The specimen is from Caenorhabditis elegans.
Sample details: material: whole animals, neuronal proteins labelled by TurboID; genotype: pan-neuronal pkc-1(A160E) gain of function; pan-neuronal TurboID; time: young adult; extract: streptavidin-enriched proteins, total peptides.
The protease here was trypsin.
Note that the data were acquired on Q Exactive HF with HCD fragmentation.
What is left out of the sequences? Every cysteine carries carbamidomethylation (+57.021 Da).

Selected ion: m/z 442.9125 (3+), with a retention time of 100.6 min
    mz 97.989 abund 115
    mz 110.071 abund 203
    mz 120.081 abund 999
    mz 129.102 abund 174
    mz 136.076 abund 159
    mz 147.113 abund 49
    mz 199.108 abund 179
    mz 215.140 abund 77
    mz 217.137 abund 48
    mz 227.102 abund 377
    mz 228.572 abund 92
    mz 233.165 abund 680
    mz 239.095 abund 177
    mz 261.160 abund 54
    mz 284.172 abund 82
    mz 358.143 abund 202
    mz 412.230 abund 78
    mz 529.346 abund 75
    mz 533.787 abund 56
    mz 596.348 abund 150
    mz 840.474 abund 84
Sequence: FIPEMIALQHK (confident, 99%)
Elemental formula: C62H99N15O15S
Monoisotopic mass: 1325.7166 Da
Precursor error: -0.7 ppm
Species: Caenorhabditis elegans
Peak assignments:
| m/z | ion |
|---|---|
| 147.113 | y1 |
| 284.172 | y2 |
| 412.230 | y3 |
| 596.348 | y5 |
| 840.474 | y7 |
| 533.787 | y9++ |
| 261.160 | b2 |
| 129.102 | y1-H2O |
| 233.165 | a2 |
| 199.108 | int PE-CO |
| 227.102 | int PE |
| 358.143 | int PEM |
| 110.071 | imm H |
| 120.081 | imm F |